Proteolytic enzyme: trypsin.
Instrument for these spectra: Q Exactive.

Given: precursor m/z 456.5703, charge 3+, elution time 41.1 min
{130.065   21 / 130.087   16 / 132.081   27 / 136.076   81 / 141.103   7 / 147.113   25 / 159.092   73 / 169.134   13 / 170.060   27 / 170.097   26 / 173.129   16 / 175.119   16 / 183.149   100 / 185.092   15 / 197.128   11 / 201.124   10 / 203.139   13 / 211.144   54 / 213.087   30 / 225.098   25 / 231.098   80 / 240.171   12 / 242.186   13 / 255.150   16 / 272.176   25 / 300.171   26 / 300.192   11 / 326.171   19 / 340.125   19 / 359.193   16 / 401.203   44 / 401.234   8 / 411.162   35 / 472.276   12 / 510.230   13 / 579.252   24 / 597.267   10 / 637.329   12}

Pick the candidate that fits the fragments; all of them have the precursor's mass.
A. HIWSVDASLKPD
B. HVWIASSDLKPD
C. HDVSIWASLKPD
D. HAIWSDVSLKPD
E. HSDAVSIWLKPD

Answer: E, HSDAVSIWLKPD.

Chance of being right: 99%
Peak labels: [(231.098, "y2"), (359.193, "y3"), (472.276, "y4"), (225.098, "b2"), (340.125, "b3"), (411.162, "b4"), (510.230, "b5"), (597.267, "b6"), (213.087, "y2-H2O"), (579.252, "b6-H2O"), (300.192, "int VSI"), (159.092, "W immonium")]